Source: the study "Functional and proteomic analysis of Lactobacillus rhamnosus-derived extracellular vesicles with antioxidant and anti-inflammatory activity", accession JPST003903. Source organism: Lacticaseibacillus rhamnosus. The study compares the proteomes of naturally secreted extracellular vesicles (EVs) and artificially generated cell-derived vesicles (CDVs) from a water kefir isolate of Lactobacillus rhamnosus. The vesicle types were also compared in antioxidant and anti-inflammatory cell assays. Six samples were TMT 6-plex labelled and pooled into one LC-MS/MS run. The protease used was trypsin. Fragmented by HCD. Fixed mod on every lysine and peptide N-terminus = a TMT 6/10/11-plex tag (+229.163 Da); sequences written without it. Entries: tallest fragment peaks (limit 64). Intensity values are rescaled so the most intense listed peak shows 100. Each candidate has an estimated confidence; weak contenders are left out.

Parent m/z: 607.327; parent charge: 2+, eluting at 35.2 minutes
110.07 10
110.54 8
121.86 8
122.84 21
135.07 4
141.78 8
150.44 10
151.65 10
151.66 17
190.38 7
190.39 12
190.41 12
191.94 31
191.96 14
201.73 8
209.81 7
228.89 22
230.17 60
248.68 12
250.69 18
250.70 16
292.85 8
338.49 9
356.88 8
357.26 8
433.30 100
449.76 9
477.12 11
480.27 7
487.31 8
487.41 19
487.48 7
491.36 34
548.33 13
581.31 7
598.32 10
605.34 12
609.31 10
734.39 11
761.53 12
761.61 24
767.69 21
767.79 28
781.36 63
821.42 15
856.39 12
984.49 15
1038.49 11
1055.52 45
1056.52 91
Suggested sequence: YSEGDGK, 0.99
Modifications: only the fixed ones
Chemical formula: C47[13C]8H86N10[15N]2O18
Theoretical neutral mass: 1212.6392 Da
Explained intensity: 33%
Cleavages seen: 5 of 6
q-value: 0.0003
Residues the ladder does not order: G6-K7
Assignments: 230.17 cleaved tag, 433.30 y2, 480.27 b2, 548.33 y3, 581.31 a3, 598.32 precursor-H2O++, 605.34 y4, 609.31 b3, 734.39 y5, 781.36 b5, 821.42 y6